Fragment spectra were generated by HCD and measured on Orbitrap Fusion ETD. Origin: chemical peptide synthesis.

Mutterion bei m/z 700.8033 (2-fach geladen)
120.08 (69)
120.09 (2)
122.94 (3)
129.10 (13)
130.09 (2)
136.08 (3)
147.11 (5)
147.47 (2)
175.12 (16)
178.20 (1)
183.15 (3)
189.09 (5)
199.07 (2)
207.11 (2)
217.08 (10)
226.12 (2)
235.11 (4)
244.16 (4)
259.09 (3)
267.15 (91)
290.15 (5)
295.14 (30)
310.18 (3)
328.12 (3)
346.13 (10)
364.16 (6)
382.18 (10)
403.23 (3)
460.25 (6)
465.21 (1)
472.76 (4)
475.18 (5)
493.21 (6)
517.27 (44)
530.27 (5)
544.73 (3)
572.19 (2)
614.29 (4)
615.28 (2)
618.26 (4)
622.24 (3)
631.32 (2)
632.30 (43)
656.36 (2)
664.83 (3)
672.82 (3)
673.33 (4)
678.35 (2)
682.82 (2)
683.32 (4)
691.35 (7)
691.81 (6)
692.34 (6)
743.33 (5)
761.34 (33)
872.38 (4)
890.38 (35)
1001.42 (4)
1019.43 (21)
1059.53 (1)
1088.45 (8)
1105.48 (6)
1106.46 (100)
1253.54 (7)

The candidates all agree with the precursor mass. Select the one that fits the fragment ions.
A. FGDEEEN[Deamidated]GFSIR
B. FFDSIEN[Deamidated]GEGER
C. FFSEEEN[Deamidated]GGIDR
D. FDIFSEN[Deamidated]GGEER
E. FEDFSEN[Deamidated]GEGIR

C, that is, FFSEEEN[Deamidated]GGIDR. In terms of matched b and y ions, the counts are 2 for A, 4 for B, 13 for C, 2 for D and 2 for E.

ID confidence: secure
What each peak is: 120.08 is F immonium; 175.12 is y1; 189.09 is internal SE-CO; 199.07 is internal SE-H2O; 207.11 is internal FS-CO; 217.08 is internal SE; 235.11 is internal FS; 259.09 is internal EE; 267.15 is a2; 290.15 is y2; 295.14 is b2; 328.12 is internal SEE-H2O; 346.13 is internal SEE; 364.16 is b3-H2O; 382.18 is b3; 403.23 is y3; 460.25 is y4; 493.21 is b4-H2O; 517.27 is y5; 544.73 is y10-H2O(2+); 614.29 is y6-H2O; 615.28 is y6-H2O+i; 618.26 is y11-H2O(2+); 632.30 is y6; 743.33 is y7-H2O; 761.34 is y7; 872.38 is y8-H2O; 890.38 is y8; 1001.42 is y9-H2O; 1019.43 is y9; 1088.45 is y10-H2O; 1106.46 is y10; 1253.54 is y11